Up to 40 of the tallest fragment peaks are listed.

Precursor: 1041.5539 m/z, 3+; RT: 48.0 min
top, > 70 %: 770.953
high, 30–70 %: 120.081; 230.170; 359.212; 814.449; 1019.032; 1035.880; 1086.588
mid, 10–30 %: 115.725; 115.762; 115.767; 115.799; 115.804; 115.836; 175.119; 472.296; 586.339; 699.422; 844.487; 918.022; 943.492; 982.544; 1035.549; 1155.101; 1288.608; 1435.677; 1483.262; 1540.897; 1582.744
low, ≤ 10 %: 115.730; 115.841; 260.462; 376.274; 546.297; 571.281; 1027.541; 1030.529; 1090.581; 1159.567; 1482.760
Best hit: [TMT6plex]-ELNLDESEEFFPK[TMT6plex]PGSSLVAQTAR
Estimated probability: 99%
Mods: a TMT 6/10/11-plex tag on the N-terminus and a TMT 6/10/11-plex tag on K13
Molecular formula: C133[13C]8H222N32[15N]2O45
Mass error: +2.0 ppm
Matched intensity: 78%
Species: Oceanidesulfovibrio marinus
Neutral mass: 3121.640 Da
Identified fragments: 120.081 = imm. F, 175.119 = y1, 230.170 = tag ion, 359.212 = b1, 472.296 = b2, 546.297 = y5, 586.339 = b3, 699.422 = b4, 770.953 = y13 2+, 814.449 = b5, 844.487 = y14 2+, 918.022 = y15 2+, 943.492 = b6, 982.544 = y16 2+, 1019.032 = b13 2+, 1030.529 = b7, 1035.549 = p-H2O 3+, 1035.880 = p-NH3 3+, 1086.588 = y11, 1090.581 = y18 2+, 1155.101 = y19 2+, 1159.567 = b8, 1288.608 = b9, 1435.677 = b10, 1540.897 = y13, 1582.744 = b11

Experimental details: The specimen is from Oceanidesulfovibrio marinus. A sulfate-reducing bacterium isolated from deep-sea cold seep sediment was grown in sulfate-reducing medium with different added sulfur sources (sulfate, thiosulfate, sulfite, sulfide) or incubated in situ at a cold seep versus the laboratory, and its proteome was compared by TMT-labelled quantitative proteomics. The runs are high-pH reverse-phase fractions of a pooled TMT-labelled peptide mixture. Experimental condition: run type: fraction series; strain: CS1; material: cells. Protein cleavage by trypsin. MS/MS on Q Exactive Plus, fragmentation by HCD.